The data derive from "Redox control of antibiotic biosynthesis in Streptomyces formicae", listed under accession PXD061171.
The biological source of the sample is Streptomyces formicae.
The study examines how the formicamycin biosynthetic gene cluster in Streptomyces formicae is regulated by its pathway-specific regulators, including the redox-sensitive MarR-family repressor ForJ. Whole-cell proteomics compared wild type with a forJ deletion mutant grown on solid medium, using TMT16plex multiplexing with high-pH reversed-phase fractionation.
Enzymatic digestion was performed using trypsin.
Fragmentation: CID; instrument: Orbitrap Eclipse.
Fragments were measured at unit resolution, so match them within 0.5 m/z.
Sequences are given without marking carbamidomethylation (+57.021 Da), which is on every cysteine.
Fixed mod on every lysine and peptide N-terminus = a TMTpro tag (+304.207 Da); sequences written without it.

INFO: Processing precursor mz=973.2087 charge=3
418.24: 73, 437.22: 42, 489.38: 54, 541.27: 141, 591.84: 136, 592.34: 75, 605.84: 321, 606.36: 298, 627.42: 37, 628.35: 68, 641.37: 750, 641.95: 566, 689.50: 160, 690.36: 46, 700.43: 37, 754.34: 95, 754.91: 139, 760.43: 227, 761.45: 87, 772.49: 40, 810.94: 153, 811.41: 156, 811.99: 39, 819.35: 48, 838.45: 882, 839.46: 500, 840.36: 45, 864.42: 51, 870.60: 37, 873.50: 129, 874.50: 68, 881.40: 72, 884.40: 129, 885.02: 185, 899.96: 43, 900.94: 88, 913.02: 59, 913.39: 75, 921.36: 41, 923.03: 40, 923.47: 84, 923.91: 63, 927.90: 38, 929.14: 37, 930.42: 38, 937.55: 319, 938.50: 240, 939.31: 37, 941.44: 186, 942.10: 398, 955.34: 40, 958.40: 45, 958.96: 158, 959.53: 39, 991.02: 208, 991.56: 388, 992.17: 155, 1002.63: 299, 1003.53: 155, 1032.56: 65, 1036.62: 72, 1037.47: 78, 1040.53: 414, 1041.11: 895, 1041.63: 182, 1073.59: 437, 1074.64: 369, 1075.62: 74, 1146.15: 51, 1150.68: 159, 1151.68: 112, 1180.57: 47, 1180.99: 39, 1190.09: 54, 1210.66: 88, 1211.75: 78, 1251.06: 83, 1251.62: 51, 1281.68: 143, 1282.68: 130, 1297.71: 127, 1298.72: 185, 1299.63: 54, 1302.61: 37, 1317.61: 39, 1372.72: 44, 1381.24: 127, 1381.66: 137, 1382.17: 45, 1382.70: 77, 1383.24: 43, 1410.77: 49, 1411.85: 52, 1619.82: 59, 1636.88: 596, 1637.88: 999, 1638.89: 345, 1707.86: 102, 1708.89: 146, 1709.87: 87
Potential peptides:
* IAAEAIEAHAPELFNVVPLSPATPR | 99%
PTMs: only the fixed ones; Chemical formula: C127[13C]7H214N32[15N]2O38; Mass error: +0.3 ppm; Residues whose order the peaks leave open: A3-E4, P11-E12, P18-L19, P21-R25
Labelled peaks: 838.45 [y8], 641.37 [b10++], 1636.88 [y15], 839.46 [y8 isotope], 1073.59 [b8], 1040.53 [b17++], 1074.64 [b8 isotope], 605.84 [b9++], 937.55 [y9], 1002.63 [b7], 938.50 [y9 isotope], 760.43 [b5], 991.02 [b16++], 941.44 [b15++], 689.50 [b4], 1150.68 [y11], 958.96 [y18++], 811.41 [b13++], 1003.53 [b7 isotope], 1281.68 [b10], 541.27 [y5], 1282.68 [b10 isotope], 884.40 [b14++], 873.50 [b6], 1297.71 [y12], 1151.68 [y11 isotope], 1707.86 [y16], 754.34 [b12++], 1210.66 [b9], 761.45 [b5 isotope], 923.47 [y17++], 1251.06 [y24++], 1211.75 [b9 isotope], 418.24 [b1], 1036.62 [y10], 628.35 [y6], 874.50 [b6 isotope], 1619.82 [y15-NH3], 489.38 [b2], 1411.85 [y13 isotope], 1410.77 [y13], 690.36 [b4 isotope]